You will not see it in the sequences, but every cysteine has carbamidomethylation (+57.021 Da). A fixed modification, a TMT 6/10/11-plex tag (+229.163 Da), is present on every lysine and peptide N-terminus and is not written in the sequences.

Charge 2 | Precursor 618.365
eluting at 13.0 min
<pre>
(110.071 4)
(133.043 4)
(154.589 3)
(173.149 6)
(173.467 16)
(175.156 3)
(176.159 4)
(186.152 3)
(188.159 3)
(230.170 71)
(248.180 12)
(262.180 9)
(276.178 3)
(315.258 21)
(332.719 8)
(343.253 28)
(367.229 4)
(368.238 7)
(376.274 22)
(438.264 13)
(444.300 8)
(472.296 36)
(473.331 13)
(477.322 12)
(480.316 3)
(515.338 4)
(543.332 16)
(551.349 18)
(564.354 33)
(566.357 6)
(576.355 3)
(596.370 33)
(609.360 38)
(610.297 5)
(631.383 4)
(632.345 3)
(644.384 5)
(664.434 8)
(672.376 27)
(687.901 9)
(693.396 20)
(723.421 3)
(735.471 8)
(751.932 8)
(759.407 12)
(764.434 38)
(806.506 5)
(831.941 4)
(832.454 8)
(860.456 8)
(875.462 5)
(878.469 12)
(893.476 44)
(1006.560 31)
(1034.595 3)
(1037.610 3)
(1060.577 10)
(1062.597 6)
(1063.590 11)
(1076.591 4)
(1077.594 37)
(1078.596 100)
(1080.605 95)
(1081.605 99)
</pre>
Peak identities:
- 376.274: y1 +K
- 477.322: y2 +T
- 564.354: y3 +S
- 693.396: y4 +E
- 764.434: y5 +A
- 893.476: y6 +E
- 343.253: b1 +L
- 472.296: b2 +E
- 543.332: b3 +A
- 672.376: b4 +E
- 759.407: b5 +S
- 860.456: b6 +T
- 875.462: y6-H2O
- 315.258: a1
- 444.300: a2
- 515.338: a3
- 644.384: a4
- 832.454: a6
- 609.360: precursor-H2O²⁺
- 230.170: intact tag
Candidate: LEAESTK (very strong)
Formula: C48[13C]8H96N10[15N]2O18 | Intensity explained: 41% | Bond coverage: 6 of 6 | Protein match: Putative heat shock protein (CTHT_0008010, G0RZX9) | Protein positions: 279-285 | Observed mass: 1234.715 Da

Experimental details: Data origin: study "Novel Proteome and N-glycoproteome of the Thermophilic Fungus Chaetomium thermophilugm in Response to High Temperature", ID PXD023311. Source species: Thermochaetoides thermophila. Sample details: strain: CGMCC 3.17990; material: mycelium; medium: CCM medium; time: 3 days growth; temperature: 30, 50 and 55 °C mixed in one TMT set; fraction: 8. Cleavage enzyme: trypsin. Data were collected with HCD fragmentation on Q Exactive Plus.